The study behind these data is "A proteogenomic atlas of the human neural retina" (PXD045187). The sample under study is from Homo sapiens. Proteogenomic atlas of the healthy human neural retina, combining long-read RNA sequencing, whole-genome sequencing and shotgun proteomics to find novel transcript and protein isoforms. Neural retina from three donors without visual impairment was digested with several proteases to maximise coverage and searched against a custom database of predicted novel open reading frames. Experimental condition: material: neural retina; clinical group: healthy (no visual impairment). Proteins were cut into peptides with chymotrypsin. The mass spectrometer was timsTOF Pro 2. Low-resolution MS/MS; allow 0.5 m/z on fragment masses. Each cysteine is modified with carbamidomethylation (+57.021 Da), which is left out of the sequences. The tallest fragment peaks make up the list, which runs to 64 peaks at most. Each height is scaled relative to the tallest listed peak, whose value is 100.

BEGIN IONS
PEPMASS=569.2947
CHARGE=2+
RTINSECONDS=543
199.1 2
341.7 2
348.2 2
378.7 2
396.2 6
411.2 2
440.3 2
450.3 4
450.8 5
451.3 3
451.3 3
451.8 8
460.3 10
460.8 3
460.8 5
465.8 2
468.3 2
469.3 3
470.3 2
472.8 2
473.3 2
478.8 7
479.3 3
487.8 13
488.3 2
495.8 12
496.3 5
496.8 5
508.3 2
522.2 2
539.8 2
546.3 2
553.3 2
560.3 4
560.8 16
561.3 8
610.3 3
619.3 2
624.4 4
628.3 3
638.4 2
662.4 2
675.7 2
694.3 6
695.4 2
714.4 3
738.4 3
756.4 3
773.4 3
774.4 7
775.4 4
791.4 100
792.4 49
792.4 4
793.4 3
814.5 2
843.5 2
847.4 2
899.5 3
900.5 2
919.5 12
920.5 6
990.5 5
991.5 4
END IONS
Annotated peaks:
y6 694.3
y7 +P 791.4
y8 +K 919.5
y8^2+ 460.3
y9 +A 990.5
y9^2+ 495.8
b6 714.4
b8 +QG 899.5
y7-NH3 774.4
y6 isotope 695.4
y7-NH3 isotope 775.4
y7 isotope 792.4
y8 isotope 920.5
y9 isotope 991.5
Rank 1: FAKPRNQGGY
Posterior probability: 99%
Mass error: +1.9 ppm | Bond coverage: 6 of 9 | Neutral mass: 1136.575 Da | Order taken from the database: R5-N6, Q7-G8, G9-Y10